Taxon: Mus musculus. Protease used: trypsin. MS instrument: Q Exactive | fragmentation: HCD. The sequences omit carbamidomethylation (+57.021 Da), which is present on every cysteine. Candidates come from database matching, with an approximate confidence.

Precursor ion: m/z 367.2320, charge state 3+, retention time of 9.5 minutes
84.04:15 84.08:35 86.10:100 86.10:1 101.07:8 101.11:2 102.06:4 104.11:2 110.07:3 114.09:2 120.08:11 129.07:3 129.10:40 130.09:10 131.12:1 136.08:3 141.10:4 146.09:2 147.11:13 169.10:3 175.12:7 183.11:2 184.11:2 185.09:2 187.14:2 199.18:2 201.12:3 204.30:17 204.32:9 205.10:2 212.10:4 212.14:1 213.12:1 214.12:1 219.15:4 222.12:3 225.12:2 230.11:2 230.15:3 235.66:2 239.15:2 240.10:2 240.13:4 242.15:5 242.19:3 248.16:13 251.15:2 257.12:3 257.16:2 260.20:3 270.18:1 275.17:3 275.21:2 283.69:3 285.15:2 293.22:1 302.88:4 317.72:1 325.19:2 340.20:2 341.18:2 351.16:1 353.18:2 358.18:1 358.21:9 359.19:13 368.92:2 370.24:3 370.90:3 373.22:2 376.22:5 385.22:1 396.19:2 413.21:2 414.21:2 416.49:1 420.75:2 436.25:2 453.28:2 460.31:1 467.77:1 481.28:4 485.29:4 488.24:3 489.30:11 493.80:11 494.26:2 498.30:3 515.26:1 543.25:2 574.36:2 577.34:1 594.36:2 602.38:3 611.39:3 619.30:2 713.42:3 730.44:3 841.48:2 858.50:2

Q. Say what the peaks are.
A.
147.11,y1 +K
248.16,y2 +T
376.22,y3 +Q
489.30,y4 +L
602.38,y5 +L
730.44,y6 +Q
858.50,y7 +Q
493.80,y8++ +K
242.19,b2 +IK
370.24,b3 +Q
498.30,b4 +Q
611.39,b5 +L
129.10,y1-H2O
130.09,y1-NH3
230.15,y2-H2O
358.21,y3-H2O
359.19,y3-NH3
713.42,y6-NH3
841.48,y7-NH3
420.75,y7-H2O++
485.29,y8-NH3++
481.28,b4-NH3
594.36,b5-NH3
212.10,internal QT-H2O
230.11,internal QT
242.15,internal QL
257.12,internal QQ
257.16,internal KQ
385.22,internal KQQ
84.04,imm Q-NH3
84.08,imm K-NH3
86.10,imm L/I
101.07,imm Q
101.11,imm K

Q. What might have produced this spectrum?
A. IKQQLLQTK - 0.99

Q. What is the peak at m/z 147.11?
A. The signal at m/z 147.11 corresponds to y1, namely the last residue (K), charge 1+.

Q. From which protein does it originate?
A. Dystrophin (Dmd, P11531), residues 1851 to 1859.